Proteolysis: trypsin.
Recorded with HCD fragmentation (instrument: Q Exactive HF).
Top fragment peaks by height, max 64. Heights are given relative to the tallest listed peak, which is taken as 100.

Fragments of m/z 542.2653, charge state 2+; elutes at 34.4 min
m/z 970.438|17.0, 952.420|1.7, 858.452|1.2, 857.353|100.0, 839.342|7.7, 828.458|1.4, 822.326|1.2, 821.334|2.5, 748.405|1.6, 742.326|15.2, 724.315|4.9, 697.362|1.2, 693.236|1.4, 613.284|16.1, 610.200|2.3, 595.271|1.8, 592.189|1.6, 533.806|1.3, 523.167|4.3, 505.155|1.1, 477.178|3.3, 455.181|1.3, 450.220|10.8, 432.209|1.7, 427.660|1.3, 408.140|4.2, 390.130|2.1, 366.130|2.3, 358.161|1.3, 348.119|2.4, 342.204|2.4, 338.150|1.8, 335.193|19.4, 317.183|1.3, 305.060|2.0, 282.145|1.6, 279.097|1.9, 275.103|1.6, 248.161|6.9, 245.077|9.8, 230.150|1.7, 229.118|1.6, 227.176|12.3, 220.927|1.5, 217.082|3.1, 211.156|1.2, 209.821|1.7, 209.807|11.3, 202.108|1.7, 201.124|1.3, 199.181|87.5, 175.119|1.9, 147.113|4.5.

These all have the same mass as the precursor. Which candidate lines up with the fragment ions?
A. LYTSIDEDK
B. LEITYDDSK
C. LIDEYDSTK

C
Matches among the b and y ions: 2 for A, 2 for B and 10 for C.

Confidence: 0.99
Fragment matches:
y1 147.113
y2 248.161
y3 335.193
y4 450.220
y5 613.284
y6 742.326
y7 857.353
y8 970.438
b2 227.176
b3 342.204
y2-H2O 230.150
y3-H2O 317.183
y4-H2O 432.209
y5-H2O 595.271
y6-H2O 724.315
y7-H2O 839.342
y8-H2O 952.420
a2 199.181
int ID-CO 201.124
int DE-CO 217.082
int ID 229.118
int DE 245.077
int YD 279.097
int YDS-H2O 348.119
int IDE 358.161
int YDS 366.130
int DEY-H2O 390.130
int DEY 408.140
int DEYD 523.167